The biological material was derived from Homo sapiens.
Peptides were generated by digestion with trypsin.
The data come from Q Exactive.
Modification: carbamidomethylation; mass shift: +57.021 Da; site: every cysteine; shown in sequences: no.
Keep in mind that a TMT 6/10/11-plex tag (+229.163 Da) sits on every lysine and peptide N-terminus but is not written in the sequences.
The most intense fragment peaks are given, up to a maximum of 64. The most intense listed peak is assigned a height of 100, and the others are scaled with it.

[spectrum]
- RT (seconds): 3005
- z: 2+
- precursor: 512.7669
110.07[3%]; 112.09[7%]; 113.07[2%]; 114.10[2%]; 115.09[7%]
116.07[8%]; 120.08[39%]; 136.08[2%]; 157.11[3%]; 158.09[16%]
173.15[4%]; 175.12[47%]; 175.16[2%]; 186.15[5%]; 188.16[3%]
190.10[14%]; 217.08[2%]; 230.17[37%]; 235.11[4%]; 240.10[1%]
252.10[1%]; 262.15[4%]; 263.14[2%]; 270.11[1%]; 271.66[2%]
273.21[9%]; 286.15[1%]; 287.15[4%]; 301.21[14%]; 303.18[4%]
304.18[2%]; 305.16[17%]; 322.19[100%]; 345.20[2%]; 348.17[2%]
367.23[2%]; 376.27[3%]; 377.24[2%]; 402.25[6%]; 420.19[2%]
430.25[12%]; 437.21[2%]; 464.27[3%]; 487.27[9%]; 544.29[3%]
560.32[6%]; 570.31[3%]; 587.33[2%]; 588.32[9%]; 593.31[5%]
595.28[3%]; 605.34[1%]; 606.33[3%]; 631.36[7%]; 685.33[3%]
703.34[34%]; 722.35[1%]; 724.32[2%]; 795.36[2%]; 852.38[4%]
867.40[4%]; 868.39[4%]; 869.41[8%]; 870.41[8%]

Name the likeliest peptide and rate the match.
1. AEGTN[Deamidated]FR (0.99)

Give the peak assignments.
175.12 y1
322.19 y2
437.21 y3
595.28 y5
724.32 y6
301.21 b1
430.25 b2
487.27 b3
588.32 b4
703.34 b5
157.11 y1-H2O
158.09 y1-NH3
304.18 y2-H2O
305.16 y2-NH3
420.19 y3-NH3
570.31 b4-H2O
685.33 b5-H2O
273.21 a1
402.25 a2
560.32 a4
217.08 internal-TN[Deamidated]
112.09 imm R-NH3
120.08 imm F
230.17 intact tag

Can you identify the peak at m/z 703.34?
Peak m/z 703.34 -> b5: the first 5 residues (AEGTN), charge 1+.

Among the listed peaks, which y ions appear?
y1, y2, y3, y5 and y6.

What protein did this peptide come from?
Programmed cell death 6-interacting protein (PDCD6IP, Q8WUM4), residues 490 to 496.